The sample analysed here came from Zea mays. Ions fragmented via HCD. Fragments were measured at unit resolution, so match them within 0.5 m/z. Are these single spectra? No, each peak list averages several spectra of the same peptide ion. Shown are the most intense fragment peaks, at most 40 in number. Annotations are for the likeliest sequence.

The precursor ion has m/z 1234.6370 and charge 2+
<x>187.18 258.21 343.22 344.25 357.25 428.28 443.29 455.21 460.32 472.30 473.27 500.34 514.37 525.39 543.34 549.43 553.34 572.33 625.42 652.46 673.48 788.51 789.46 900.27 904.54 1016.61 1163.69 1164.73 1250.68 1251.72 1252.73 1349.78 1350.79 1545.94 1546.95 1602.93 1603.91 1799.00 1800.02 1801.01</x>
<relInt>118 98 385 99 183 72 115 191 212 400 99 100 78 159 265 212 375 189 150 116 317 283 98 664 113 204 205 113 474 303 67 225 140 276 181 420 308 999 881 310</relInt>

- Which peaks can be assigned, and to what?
  460.32,y6
673.48,y9 +AAA
788.51,y10 +D
1016.61,y12 +LD
1163.69,y13 +F
1250.68,y14 +S
1349.78,y15 +V
1545.94,y17 +PV
1602.93,y18 +G
1799.00,y20 +PV
900.27,y20^2
258.21,b3 +EAG
357.25,b4 +V
472.30,b5 +D
443.29,y6-NH3
514.37,y7-NH3
553.34,b6-H2O
652.46,b7-H2O
543.34,a6
473.27,b5 13C
789.46,y10 13C
1164.73,y13 13C
1251.72,y14 13C
1350.79,y15 13C
1546.95,y17 13C
1603.91,y18 13C
1800.02,y20 13C

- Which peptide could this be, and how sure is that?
  EAGVDVVPVGPVVSFLDDAAAGAGGAK
Confidence: 0.99

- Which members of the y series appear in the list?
  y6, y9, y10, y12, y13, y14, y15, y17, y18 and y20.

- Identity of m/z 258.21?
  Peak m/z 258.21 -> b3: the first 3 residues (EAG), charge 1+.